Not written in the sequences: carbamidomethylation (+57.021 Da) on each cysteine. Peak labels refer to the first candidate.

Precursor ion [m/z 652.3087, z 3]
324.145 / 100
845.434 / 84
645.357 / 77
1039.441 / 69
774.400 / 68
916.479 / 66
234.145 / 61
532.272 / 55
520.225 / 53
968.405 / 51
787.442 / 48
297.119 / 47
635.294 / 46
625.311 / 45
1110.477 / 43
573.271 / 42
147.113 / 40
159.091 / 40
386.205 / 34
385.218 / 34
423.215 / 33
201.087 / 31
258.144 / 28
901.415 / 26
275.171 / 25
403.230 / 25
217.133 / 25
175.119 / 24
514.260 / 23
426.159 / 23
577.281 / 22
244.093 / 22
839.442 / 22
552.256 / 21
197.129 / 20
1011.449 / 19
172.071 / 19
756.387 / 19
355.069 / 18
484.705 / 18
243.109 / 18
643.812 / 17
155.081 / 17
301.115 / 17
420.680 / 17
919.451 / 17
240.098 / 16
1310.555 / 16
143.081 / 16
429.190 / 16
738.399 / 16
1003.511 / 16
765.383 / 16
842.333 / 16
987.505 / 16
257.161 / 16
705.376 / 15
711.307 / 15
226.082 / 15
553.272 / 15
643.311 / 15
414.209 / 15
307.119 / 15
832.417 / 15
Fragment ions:
147.113 → y1 +K
275.171 → y2 +Q
403.230 → y3 +Q
532.272 → y4 +E
645.357 → y5 +I
774.400 → y6 +E
845.434 → y7 +A
423.215 → y7(2+)
916.479 → y8 +A
987.505 → y9 +A
765.383 → y13(2+)
297.119 → b3 +(pyro)-QAN
426.159 → b4 +E
711.307 → b6 +ER
420.680 → b7(2+) +E
968.405 → b8 +Q
484.705 → b8(2+)
1039.441 → b9 +A
520.225 → b9(2+)
1110.477 → b10 +A
1310.555 → b12 +AE
257.161 → y2-H2O
258.144 → y2-NH3
385.218 → y3-H2O
386.205 → y3-NH3
514.260 → y4-H2O
756.387 → y6-H2O
414.209 → y7-H2O(2+)
155.081 → a2
1011.449 → a9
143.081 → internal-AA
201.087 → internal-AE
226.082 → internal-NE-H2O
244.093 → internal-NE
Match: (pyro)-QANEEREQAAAEIEQQK, secure
Mods: cyclisation to pyroglutamate on the N-terminus | Calculated mass: 1953.9028 Da | Backbone bonds with an ion: 13 of 16 | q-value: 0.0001 | Neutral mass: 1953.904 Da | Order not shown by the fragments: Q1-N3, E5-R6

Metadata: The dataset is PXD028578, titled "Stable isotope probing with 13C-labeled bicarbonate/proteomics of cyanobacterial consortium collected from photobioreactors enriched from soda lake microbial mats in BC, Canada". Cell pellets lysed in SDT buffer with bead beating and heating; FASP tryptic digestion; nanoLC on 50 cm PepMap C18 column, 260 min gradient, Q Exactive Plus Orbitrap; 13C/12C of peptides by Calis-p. The sample: organism: cyanobacterial consortium (Candidatus Phormidium alkaliphilum with heterotrophic bacteria); material: cell pellet; treatment: 13C-bicarbonate (2% 13C); setting: stirred photobioreactor, 16:8 h light:dark. The digesting enzyme was trypsin. The spectra were recorded with HCD fragmentation.